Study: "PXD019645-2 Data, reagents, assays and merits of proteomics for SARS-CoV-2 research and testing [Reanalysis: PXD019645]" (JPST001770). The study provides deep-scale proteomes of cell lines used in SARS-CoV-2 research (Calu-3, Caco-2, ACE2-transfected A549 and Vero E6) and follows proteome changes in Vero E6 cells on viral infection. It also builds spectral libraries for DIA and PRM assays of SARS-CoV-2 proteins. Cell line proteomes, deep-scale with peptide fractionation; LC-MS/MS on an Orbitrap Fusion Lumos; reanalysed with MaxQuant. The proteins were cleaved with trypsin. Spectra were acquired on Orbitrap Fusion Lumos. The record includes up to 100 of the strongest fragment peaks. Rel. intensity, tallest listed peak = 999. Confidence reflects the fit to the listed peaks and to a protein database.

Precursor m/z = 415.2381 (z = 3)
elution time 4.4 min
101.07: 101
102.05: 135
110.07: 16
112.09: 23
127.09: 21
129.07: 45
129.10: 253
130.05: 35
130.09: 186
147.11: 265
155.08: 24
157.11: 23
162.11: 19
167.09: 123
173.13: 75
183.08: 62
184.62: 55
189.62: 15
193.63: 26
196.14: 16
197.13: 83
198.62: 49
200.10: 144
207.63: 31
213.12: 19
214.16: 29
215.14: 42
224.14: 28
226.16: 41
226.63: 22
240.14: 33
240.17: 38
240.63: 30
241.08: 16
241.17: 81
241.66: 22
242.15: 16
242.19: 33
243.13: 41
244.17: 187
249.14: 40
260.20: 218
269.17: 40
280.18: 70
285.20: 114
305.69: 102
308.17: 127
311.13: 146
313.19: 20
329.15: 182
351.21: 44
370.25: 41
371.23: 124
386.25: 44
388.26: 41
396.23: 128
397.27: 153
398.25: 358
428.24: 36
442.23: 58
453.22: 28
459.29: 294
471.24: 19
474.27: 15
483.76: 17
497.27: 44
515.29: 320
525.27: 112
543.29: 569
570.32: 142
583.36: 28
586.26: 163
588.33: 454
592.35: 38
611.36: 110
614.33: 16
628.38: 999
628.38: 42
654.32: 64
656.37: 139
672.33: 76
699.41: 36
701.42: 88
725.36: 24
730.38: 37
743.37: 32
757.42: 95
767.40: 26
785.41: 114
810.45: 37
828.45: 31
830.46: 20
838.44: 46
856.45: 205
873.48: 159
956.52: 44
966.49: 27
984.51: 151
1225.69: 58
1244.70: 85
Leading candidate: RKEEIEAQIK (secure, 99%)
Modified residues: none | Calculated monoisotopic mass: 1242.6932 Da | Error: -0.6 ppm | Share of listed intensity explained: 63%
What each peak is: Q immonium = 101.07, E immonium = 102.05, R-17 immonium = 112.09, y1-18 = 129.10, y1-17 = 130.09, y1 = 147.11, b3-18^2 = 198.62, b3^2 = 207.63, y2-18 = 242.19, y2 = 260.20, b2 = 285.20, internal-EAQ-18 = 311.13, internal-AQI = 313.19, internal-EAQ = 329.15, y6^2 = 351.21, y3-17 = 371.23, a3 = 386.25, y3 = 388.26, b3-18 = 396.23, internal-IEAQ = 442.23, y4 = 459.29, b8-18^2 = 483.76, a4 = 515.29, b4-18 = 525.27, b4 = 543.29, y5-18 = 570.32, y5 = 588.33, a5 = 628.38, b5 = 656.37, y6 = 701.42, a6 = 757.42, b6-18 = 767.40, b6 = 785.41, a7 = 828.45, y7 = 830.46, b7-18 = 838.44, b7 = 856.45, a8 = 956.52, b8 = 984.51